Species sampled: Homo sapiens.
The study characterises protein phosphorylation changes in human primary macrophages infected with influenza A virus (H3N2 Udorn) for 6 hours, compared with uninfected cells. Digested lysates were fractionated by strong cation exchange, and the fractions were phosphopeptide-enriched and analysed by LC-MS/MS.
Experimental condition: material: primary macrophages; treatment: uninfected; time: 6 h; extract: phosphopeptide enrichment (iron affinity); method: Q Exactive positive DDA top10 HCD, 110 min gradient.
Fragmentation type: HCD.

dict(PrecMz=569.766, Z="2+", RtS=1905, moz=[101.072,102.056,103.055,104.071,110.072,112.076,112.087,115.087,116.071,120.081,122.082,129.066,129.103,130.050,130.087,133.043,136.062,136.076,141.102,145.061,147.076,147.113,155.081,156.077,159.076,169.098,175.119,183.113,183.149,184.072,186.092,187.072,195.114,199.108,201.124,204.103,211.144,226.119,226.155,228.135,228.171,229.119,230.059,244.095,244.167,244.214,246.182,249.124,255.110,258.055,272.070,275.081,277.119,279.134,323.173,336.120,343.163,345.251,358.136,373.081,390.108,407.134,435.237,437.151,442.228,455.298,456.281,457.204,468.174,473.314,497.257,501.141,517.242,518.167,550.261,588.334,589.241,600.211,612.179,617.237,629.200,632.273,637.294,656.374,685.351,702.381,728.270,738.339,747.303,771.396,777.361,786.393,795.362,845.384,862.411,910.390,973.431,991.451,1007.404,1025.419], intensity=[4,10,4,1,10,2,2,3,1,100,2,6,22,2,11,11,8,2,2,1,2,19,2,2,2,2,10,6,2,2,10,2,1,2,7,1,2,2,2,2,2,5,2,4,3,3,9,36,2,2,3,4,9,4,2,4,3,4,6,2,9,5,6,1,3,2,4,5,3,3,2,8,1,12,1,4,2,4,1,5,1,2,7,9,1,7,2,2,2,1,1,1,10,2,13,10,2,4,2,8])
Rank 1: FEC(cam)NDQVVK
Chance of being right: 0.99
Formula: C48H75N13O17S
Intensity explained: 59%
Protein: Integrin alpha-M (ITGAM, P11215)
Position in protein: 636-644
Taxon: Homo sapiens
Precursor neutral mass: 1137.517 Da
Residues whose order the peaks leave open: none
Fragment matches: Q immonium 101.072; E immonium 102.056; F immonium 120.081; y1-H2O 129.103; y1-NH3 130.087; C(cam) immonium 133.043; y1 147.113; int(QV) 228.135; y2-H2O 228.171; int(DQ) 244.095; y2 246.182; a2 249.124; int(C(cam)N) 275.081; b2 277.119; int(DQV) 343.163; y3 345.251; int(NDQ) 358.136; int(C(cam)ND) 390.108; b3 437.151; int(DQVV) 442.228; y4-H2O 455.298; y4-NH3 456.281; int(NDQV) 457.204; y4 473.314; int(C(cam)NDQ) 518.167; y5 588.334; y6-NH3 685.351; y6 702.381; y7-NH3 845.384; y7 862.411; y8-H2O 973.431; y8 991.451